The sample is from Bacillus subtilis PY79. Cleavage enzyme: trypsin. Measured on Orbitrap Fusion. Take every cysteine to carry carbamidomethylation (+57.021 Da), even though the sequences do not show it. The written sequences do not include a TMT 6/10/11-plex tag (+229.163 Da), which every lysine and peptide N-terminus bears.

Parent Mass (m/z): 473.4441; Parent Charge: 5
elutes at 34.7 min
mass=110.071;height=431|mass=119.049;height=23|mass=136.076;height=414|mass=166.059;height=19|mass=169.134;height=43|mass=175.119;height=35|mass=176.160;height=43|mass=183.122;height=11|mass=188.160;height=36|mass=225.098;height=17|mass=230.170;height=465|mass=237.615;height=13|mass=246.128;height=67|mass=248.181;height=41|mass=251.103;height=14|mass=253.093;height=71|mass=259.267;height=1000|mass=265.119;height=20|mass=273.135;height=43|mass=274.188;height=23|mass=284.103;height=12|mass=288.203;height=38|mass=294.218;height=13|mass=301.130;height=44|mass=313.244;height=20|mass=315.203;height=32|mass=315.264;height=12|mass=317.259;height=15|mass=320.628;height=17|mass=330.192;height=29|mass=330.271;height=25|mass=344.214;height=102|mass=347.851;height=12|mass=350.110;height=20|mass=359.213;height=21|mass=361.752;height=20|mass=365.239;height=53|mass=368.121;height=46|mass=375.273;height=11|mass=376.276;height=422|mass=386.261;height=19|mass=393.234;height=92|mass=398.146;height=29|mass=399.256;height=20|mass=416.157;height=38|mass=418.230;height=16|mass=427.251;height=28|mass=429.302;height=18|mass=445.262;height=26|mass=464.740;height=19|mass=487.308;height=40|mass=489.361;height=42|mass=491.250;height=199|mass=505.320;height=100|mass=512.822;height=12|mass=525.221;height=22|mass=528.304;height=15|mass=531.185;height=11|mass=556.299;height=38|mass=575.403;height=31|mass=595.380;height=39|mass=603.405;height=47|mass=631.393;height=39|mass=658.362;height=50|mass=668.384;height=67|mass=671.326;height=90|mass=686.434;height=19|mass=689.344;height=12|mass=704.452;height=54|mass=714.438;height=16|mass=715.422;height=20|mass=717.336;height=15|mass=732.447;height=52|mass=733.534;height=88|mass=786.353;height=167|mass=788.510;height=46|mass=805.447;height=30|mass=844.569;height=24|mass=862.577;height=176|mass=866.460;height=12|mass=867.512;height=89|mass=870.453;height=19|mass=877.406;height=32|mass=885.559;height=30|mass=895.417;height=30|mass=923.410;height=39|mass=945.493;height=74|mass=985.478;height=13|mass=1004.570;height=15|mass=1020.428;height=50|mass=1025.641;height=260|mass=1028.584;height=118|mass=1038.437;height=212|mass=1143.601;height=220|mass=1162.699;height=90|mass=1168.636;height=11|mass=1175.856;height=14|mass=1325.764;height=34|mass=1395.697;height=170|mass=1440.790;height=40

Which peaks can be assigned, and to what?
376.276 = y1 +K | 733.534 = y2 +K | 862.577 = y3 +E | 1025.641 = y4 +Y | 1162.699 = y5 +H | 1325.764 = y6 +Y | 1440.790 = y7 +D | 393.234 = b1 +Y | 556.299 = b2 +Y | 671.326 = b3 +D | 786.353 = b4 +D | 923.410 = b5 +H | 1038.437 = b6 +D | 844.569 = y3-18 | 1020.428 = b6-18 | 365.239 = a1 | 528.304 = a2 | 895.417 = a5 | 368.121 = int DDH | 416.157 = int HDY | 531.185 = int YDDH | 110.071 = immonium H | 136.076 = immonium Y | 230.170 = cleaved tag

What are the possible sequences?
YYDDHDYHYEKK 99%

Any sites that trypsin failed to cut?
Missed cleavage count: 1; located after K11.

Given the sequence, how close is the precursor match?
Calculated m/z 473.4440 implies an error of +0.1 ppm.